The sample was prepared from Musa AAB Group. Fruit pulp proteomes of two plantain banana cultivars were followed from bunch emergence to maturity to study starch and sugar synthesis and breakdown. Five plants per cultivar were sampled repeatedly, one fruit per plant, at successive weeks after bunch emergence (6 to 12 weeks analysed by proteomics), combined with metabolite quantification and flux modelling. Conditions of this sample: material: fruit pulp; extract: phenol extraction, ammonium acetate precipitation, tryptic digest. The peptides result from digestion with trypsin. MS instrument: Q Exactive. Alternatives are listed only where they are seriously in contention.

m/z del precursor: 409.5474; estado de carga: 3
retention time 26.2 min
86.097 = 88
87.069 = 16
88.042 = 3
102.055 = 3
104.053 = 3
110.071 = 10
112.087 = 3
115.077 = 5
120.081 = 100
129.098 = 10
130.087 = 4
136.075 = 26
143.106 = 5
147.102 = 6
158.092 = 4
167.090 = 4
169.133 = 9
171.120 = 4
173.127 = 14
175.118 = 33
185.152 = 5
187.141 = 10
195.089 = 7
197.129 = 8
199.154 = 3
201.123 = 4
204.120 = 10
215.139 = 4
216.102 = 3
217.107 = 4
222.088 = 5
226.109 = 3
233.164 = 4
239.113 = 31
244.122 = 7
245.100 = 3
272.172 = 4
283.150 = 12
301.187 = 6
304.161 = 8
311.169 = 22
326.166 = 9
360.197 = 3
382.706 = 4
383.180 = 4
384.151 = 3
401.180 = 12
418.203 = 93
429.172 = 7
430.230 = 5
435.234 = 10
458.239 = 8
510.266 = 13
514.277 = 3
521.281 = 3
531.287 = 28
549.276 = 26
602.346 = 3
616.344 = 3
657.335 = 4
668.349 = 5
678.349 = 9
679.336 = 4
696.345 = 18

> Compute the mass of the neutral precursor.
The neutral mass is 1225.620 Da, from (m/z − 1.00728) × 3.

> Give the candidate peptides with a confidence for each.
THPVNFLNER - 0.99

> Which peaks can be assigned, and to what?
175.118 (y1) | 304.161 (y2) | 418.203 (y3) | 531.287 (y4) | 678.349 (y5) | 239.113 (b2) | 435.234 (b4) | 549.276 (b5) | 696.345 (b6) | 158.092 (y1-NH3) | 401.180 (y3-NH3) | 521.281 (a5) | 668.349 (a6) | 169.133 (int PV-CO) | 197.129 (int PV) | 311.169 (int PVN) | 458.239 (int PVNF) | 86.097 (imm(L/I)) | 102.055 (imm(E)) | 110.071 (imm(H)) | 112.087 (imm(R-NH3)) | 120.081 (imm(F))

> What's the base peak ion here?
m/z: 120.081 | Ion: imm(F) | Description: the immonium ion of phenylalanine

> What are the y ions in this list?
y1, y2, y3, y4 and y5.

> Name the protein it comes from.
Alcohol dehydrogenase 1 (GSMUA_165810.1, A0A804JI64, Musa acuminata), residues 307 to 316; the same sequence is also encoded elsewhere (other genes: 5).